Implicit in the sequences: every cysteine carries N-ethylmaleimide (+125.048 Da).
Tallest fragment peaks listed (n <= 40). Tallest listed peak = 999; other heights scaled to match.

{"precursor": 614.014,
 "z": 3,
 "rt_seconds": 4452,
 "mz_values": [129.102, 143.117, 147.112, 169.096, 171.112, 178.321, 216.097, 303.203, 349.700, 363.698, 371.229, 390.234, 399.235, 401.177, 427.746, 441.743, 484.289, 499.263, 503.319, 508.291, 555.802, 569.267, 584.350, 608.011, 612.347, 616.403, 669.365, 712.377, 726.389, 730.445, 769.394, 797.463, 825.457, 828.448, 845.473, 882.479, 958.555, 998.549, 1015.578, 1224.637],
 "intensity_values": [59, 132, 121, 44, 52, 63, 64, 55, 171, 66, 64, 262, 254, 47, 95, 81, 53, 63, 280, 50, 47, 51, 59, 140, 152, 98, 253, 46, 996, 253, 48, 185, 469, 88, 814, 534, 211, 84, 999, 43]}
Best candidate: LRDGGIGGVGLDNLISGVK
Certainty: 99%
Competing matches: none
Bond coverage: 13 of 18
Annotated peaks: y1-H2O at 129.10; internal-GI-CO at 143.12; y1 at 147.11; internal-GI at 171.11; y3 at 303.20; b8++ at 363.70; internal-LISG at 371.23; y4 at 390.23; b10++ at 441.74; b5 at 499.26; y5 at 503.32; y10++ at 508.29; b12++ at 555.80; a6 at 584.35; precursor-H2O+++ at 608.01; b6 at 612.35; y6 at 616.40; b7 at 669.37; b8 at 726.39; y7 at 730.45; a9 at 797.46; b9 at 825.46; y8-NH3 at 828.45; y8 at 845.47; b10 at 882.48; y9 at 958.56; y10-NH3 at 998.55; y10 at 1015.58; b13 at 1224.64

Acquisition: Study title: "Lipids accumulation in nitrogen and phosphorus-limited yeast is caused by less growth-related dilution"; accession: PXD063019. Organisms in this study: Yarrowia lipolytica and Rhodotorula toruloides. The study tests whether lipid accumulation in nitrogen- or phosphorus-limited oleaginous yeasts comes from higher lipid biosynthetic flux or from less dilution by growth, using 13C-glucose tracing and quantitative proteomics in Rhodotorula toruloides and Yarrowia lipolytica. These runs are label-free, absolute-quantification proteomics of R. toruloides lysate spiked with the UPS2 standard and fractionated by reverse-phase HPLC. Proteolysis was carried out with trypsin. Ion dissociation was performed by HCD.